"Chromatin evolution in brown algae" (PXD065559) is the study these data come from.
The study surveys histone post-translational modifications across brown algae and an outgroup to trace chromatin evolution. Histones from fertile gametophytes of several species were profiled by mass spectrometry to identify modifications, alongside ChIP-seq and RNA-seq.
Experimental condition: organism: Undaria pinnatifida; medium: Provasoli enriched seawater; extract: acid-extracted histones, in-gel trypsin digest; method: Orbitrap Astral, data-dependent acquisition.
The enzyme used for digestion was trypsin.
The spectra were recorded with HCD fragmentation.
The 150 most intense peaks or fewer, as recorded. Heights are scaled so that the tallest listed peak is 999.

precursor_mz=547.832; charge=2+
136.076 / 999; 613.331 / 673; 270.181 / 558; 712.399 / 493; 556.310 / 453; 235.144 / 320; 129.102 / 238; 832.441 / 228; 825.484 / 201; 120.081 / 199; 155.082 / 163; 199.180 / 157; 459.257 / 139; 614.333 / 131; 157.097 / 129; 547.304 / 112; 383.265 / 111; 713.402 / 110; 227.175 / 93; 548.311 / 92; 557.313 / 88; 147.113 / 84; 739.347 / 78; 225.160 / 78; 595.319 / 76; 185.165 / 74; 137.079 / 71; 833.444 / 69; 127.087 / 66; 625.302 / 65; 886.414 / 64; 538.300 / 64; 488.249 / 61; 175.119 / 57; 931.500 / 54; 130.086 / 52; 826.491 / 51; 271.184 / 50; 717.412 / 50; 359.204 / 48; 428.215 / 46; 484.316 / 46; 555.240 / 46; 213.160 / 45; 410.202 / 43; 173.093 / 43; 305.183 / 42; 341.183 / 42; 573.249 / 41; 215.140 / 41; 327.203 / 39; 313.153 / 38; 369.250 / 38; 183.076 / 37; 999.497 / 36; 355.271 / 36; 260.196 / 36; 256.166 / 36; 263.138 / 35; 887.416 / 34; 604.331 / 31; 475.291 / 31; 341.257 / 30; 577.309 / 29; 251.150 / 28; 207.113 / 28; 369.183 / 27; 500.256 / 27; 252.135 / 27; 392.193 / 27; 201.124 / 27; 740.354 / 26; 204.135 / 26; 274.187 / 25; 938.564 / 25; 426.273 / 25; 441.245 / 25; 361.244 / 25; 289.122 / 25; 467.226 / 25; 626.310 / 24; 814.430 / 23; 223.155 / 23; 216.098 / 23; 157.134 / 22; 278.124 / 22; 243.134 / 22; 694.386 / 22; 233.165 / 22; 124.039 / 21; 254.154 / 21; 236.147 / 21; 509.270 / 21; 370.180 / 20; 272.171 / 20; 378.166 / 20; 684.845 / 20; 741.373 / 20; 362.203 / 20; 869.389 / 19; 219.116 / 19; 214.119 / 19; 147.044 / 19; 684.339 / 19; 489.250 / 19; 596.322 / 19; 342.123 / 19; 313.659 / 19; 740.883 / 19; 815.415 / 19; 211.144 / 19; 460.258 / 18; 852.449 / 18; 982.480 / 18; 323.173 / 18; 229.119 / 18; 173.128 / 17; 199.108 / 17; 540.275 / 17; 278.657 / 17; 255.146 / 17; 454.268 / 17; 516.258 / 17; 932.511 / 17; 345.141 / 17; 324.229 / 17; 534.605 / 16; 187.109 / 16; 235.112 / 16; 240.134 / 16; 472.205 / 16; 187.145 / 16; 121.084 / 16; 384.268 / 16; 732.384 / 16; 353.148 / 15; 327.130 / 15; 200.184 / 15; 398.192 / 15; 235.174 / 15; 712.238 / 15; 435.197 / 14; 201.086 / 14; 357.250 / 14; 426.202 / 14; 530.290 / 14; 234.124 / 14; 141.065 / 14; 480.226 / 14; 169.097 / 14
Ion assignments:
- y1 +K, 147.113
- y2 +G, 204.135
- y3 +T, 305.183
- y4 +G, 362.203
- y5 +P, 459.257
- y6 +P, 556.310
- y6++, 278.657
- y7 +G, 613.331
- y8 +V, 712.399
- y9 +I, 825.484
- y10 +I, 938.564
- b2 +GV, 157.097
- b3 +I, 270.181
- b4 +I, 383.265
- y1-NH3, 130.086
- y2-NH3, 187.109
- y5-H2O, 441.245
- y6-H2O, 538.300
- y7-H2O, 595.319
- y8-H2O, 694.386
- a2, 129.102
- a4, 355.271
- internal GP-CO, 127.087
- internal GP, 155.082
- internal VI-CO, 185.165
- internal II-CO, 199.180
- internal VI, 213.160
- internal GTG, 216.098
- internal II, 227.175
- internal GPP, 252.135
- internal PGTG, 313.153
- internal PPGTG, 410.202
- internal II-CO 13C, 200.184
- b3 13C, 271.184
- b4 13C, 384.268
- y5 13C, 460.258
- y6 13C, 557.313
- y7-H2O 13C, 596.322
- y7 13C, 614.333
- y8 13C, 713.402
- y9 13C, 826.491
Suggested sequence: GVIIVGPPGTGK
Assignment confidence: 95%
Lower-ranked matches: GVILVGPPGTGK (5%)
Molecular formula: C50H87N13O14
Calculated mass: 1093.6495 Da
Bond coverage: 10 of 11
Neutral mass: 1093.649 Da